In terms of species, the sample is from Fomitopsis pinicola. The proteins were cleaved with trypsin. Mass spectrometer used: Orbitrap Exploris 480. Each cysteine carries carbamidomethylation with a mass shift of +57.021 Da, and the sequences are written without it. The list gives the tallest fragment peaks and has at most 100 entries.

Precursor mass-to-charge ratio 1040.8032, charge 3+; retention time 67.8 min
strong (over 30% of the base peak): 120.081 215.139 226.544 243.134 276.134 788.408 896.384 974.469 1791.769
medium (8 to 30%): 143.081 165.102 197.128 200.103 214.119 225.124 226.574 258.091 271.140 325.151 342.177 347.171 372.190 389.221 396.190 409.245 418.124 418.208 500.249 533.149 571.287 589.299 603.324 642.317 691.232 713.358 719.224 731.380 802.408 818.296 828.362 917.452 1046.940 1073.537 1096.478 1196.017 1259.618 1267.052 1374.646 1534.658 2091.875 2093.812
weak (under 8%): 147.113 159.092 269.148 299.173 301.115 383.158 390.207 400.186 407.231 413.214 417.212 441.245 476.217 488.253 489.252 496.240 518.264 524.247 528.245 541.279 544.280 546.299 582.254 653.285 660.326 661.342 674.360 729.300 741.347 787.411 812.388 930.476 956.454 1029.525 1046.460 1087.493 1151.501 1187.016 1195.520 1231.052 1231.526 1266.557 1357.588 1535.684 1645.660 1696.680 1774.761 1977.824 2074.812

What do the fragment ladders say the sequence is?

Precursor m/z 1040.8032 at 3+ works out to 3119.388 Da neutral mass.

y series, reading in from the C-terminus, initial value water plus a proton (19.018):
y1 147.113: +128.095 = K
y3 409.245: +262.132 = perhaps V + Y (order unknown)
y4 546.299: +137.054 = H
y5 603.324: +57.025 = G
y6 674.360: +71.036 = A
y? 788.408: +114.048 = tentatively N, or G + G
y? 917.452: +129.044 = E
y? 974.469: +57.017 = G
y? 1073.537: +99.068 = V
y? 1259.618: +186.081 = W
y? 1374.646: +115.028 = D
y? 1534.658: +160.012 = C(+57.02)
y? 1977.824: +443.166 = unidentified residues
y? 2091.875: +114.051 = N
Intact peptide (MH+) less the final y ion: 1028.52 = unidentified residues

b series, N-terminal end first, starting from the mass of a proton (1.007):
b2 243.134: +242.127 = perhaps E + L/I, or K + N (order unknown)
b3 390.207: +147.073 = F
b4 518.264: +128.057 = Q
b5 589.299: +71.035 = A
b6 660.326: +71.027 = A
b7 731.380: +71.054 = A
b8 802.408: +71.028 = A
b9 930.476: +128.068 = Q
b10 1029.525: +99.049 = V

What the steps support is <gap 242.127>FQAAAAQVN<gap 443.166>CDWVGE<gap 114.048>AGH<gap 262.132>K; they leave the rest open.

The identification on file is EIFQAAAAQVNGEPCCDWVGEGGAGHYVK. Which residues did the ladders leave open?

EI accounts for the 242.127 gap (calc. 242.127).
GEPC(+57.02) accounts for the 443.166 gap (calc. 443.147).
GG accounts for the 114.048 gap (calc. 114.043).
YV accounts for the 262.132 gap (calc. 262.132).
The whole peptide comes to 3119.387 Da, against 3119.388 measured.

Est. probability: 0.99
Peak identities: {"F immonium": 120.081, "int AA": 143.081, "y1": 147.113, "W immonium": 159.092, "int QA": 200.103, "int VN": 214.119, "a2": 215.139, "b2-H2O": 225.124, "b2": 243.134, "int PC": 258.091, "int QAA": 271.140, "int FQ": 276.134, "int AQV": 299.173, "int NGE": 301.115, "int QVN": 342.177, "int FQA": 347.171, "b3-H2O": 372.190, "int IFQ": 389.221, "b3": 390.207, "int VNGE": 400.186, "y3": 409.245, "int AQVN": 413.214, "int PCC": 418.124, "int FQAA": 418.208, "b4-H2O": 500.249, "b4": 518.264, "int PCCD": 533.149, "y4": 546.299, "b5-H2O": 571.287, "b5": 589.299, "y5": 603.324, "b6-H2O": 642.317, "b6": 660.326, "y6": 674.360, "b7-H2O": 713.358, "int PCCDW": 719.224, "b7": 731.380, "y8": 788.408, "b8": 802.408, "int PCCDWV": 818.296, "y16^2": 896.384, "y9": 917.452, "b9": 930.476, "y10-H2O": 956.454, "y10": 974.469, "b10": 1029.525, "y11": 1073.537, "y21-NH3^2": 1151.501, "y22-NH3^2": 1187.016, "y22^2": 1195.520, "y22^2+i": 1196.017, "y23^2": 1231.052, "y12": 1259.618, "y24^2": 1266.557, "y24^2+i": 1267.052, "y26-NH3^2": 1357.588, "y13": 1374.646, "y14": 1534.658, "y16-NH3": 1774.761, "y16": 1791.769, "y18": 1977.824, "y19-NH3": 2074.812, "y19": 2091.875}